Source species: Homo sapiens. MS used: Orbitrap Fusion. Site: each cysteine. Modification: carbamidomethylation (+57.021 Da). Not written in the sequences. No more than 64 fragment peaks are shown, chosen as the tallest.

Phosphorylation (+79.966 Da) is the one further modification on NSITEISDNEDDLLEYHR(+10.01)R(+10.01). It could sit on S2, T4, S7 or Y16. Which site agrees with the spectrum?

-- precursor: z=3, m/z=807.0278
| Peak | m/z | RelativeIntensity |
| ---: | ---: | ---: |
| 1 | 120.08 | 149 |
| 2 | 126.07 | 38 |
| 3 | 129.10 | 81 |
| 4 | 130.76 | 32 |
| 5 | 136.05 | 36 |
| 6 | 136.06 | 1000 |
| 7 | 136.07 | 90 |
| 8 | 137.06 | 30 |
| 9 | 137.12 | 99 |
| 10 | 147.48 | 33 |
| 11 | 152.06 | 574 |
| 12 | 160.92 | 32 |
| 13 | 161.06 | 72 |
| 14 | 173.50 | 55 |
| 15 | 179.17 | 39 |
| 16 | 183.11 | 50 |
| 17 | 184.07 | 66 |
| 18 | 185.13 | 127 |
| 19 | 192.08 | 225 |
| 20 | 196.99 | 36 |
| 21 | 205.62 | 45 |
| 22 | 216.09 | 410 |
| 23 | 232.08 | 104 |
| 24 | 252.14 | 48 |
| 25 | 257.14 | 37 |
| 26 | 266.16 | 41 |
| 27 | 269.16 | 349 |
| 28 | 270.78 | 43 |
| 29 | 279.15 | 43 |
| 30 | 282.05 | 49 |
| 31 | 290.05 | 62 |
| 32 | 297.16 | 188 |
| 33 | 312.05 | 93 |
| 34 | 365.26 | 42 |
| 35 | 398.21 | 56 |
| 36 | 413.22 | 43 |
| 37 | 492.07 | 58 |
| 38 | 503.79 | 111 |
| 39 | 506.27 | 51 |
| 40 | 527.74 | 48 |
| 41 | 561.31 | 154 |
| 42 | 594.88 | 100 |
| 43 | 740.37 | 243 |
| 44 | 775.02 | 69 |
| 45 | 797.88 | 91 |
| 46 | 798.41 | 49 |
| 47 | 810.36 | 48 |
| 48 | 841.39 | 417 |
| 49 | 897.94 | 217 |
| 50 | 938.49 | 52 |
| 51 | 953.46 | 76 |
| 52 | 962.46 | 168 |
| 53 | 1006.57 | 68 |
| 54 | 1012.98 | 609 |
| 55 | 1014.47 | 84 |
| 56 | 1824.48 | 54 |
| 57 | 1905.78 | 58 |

It sits on S2: NS(+79.97)ITEISDNEDDLLEYHR(+10.01)R(+10.01). What is seen for b2 at 282.05 and y16^2+ at 1012.98 fits S2 and does not fit T4. For y13^2+ at 841.39, y14^2+ at 897.94 and y16^2+ at 1012.98, S2 gives a match and placement on S7 gives none. y11^2+ at 740.37, y13^2+ at 841.39 and y16^2+ at 1012.98 will fit S2 but will not fit Y16.

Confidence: 99%
Marked peaks: imm(Y) = 136.07, b2-H3PO4 = 184.07, y1 = 185.13, b2 = 282.05, b3-H3PO4 = 297.16, b4-H3PO4 = 398.21, y7^2+ = 503.79, y8^2+ = 561.31, y11^2+ = 740.37, y12^2+ = 797.88, y13^2+ = 841.39, y14^2+ = 897.94, y15-H2O^2+ = 953.46, y15^2+ = 962.46, y7 = 1006.57, y16^2+ = 1012.98